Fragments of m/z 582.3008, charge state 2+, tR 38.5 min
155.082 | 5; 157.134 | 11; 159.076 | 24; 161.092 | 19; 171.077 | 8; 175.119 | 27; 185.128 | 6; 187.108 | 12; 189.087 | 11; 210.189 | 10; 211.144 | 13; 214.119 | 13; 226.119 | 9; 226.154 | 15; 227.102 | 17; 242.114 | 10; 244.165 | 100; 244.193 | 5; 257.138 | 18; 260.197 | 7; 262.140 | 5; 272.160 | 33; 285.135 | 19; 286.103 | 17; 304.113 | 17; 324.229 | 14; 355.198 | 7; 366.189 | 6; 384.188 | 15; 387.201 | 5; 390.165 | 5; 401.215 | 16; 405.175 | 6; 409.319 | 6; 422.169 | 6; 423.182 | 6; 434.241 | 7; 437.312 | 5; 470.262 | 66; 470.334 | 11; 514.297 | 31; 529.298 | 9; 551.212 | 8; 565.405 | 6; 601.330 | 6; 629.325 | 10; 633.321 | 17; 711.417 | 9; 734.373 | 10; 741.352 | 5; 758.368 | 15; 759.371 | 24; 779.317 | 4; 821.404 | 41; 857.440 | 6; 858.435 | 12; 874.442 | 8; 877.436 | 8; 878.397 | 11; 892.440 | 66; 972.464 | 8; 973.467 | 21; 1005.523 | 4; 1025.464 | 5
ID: TGIASTYPEPK
Assignment confidence: 99%
Theoretical neutral mass: 1162.5870 Da
Precursor mass error: +0.0 ppm
Share of listed intensity explained: 41%
Backbone bonds with an ion: 7 of 10
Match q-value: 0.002
Measured neutral mass: 1162.587 Da
Order taken from the database: T1-G2, P8-E9, P10-K11
Annotated peaks: 159.076: b2, 226.154: y2-H2O, 244.165: y2, 272.160: b3, 355.198: y3-H2O, 390.165: internal-YPE, 470.262: y4, 633.321: y5, 734.373: y6, 821.404: y7, 892.440: y8, 1005.523: y9

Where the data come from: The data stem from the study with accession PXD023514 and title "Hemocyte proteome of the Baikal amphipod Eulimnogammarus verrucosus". Descriptive proteome of circulating hemocytes from the Lake Baikal endemic amphipod Eulimnogammarus verrucosus, to catalogue hemocyte proteins including immune-related ones. Two protein extracts were prepared, one with and one without SDS to improve membrane protein recovery, each measured in three technical replicates. Sample details: organism: Eulimnogammarus verrucosus; material: hemocytes. Protease used: trypsin. Acquired on Q Exactive.